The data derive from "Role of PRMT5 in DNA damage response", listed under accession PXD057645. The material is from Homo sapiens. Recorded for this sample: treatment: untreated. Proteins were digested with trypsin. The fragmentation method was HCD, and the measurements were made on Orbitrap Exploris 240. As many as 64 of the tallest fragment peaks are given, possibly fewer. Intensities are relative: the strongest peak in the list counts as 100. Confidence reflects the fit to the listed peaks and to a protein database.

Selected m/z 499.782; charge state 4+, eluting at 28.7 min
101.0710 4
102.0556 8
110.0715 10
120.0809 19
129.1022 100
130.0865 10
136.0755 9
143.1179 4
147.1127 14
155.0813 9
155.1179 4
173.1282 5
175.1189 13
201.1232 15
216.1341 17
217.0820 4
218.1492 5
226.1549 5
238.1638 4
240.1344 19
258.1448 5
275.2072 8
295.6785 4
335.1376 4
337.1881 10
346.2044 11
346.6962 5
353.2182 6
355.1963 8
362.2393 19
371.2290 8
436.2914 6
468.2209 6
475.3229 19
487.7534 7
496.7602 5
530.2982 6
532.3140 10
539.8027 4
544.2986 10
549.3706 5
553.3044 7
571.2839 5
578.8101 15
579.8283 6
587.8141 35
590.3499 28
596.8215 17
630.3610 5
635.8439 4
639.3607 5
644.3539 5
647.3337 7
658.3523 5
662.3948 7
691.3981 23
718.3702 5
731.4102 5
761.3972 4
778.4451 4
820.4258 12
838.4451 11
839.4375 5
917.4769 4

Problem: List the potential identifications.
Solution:
#1 EKIKSDHPGISITDLSKK, 0.99

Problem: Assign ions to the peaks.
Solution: 102.06 -> a1, 110.07 -> imm(H), 129.10 -> y1-18, 130.09 -> y1-17, 147.11 -> y1, 155.08 -> int. PG, 173.13 -> int. IS-28, 201.12 -> int. IS, 216.13 -> int. KS, 217.08 -> int. TD, 238.16 -> y4(2+), 240.13 -> b2-18, 258.14 -> b2, 275.21 -> y2, 295.68 -> y5(2+), 346.20 -> y6(2+), 353.22 -> b3-18, 355.20 -> int. PGIS, 362.24 -> y3, 371.23 -> b3, 468.22 -> int. KSDH, 475.32 -> y4, 487.75 -> b9-18(2+), 496.76 -> b9(2+), 544.30 -> b10-18(2+), 553.30 -> b10(2+), 587.81 -> b11-18(2+), 590.35 -> y5, 596.82 -> b11(2+), 639.36 -> y12-18(2+), 644.35 -> b12-18(2+), 691.40 -> y6, 761.40 -> b14(2+), 820.43 -> b7-18, 838.45 -> b7, 917.48 -> b8-18

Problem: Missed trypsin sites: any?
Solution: The peptide has 3, after K2, K4 and K17.

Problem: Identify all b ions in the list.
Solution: b2, b3, b7, b9, b10, b11 and b14.

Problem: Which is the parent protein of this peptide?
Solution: FACT complex subunit SSRP1 (SSRP1, Q08945), residues 563 to 580.